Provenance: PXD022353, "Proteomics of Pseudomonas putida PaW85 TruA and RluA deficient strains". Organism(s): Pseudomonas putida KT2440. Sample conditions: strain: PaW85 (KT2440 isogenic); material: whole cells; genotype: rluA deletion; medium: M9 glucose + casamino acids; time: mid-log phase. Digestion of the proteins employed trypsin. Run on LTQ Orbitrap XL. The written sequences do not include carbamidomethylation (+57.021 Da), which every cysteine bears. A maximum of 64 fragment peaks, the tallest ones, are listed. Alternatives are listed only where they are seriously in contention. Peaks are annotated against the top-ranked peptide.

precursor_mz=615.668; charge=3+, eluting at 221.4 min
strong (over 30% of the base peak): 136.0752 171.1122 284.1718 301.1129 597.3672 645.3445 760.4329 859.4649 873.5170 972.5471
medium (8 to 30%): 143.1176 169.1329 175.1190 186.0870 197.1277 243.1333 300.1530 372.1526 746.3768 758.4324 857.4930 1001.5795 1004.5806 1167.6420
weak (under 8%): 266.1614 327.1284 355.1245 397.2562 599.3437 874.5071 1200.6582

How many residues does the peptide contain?
It contains 16 residues.

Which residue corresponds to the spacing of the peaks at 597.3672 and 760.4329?
A residue mass of 163.0633, that of tyrosine (Y), matches the observed gap of 163.0657.

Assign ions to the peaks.
760.43,y6+
873.52,y7+
171.11,b2+
284.17,y2+
597.37,y5+
136.08,Imm-Y
1001.58,y8+
143.12,a2+
243.13,int(LE)
300.15,int(GLE)
397.26,y3+
266.16,y2-H2O+
1200.66,y10+

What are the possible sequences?
  LGLEMTAQQIYSLLHK (prob. 0.99)

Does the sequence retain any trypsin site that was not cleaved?
No missed cleavages.

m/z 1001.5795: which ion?
The peak at m/z 1001.5795 is assigned to y8+, which represents the last 8 residues (QIYSLLHK), charge 1+.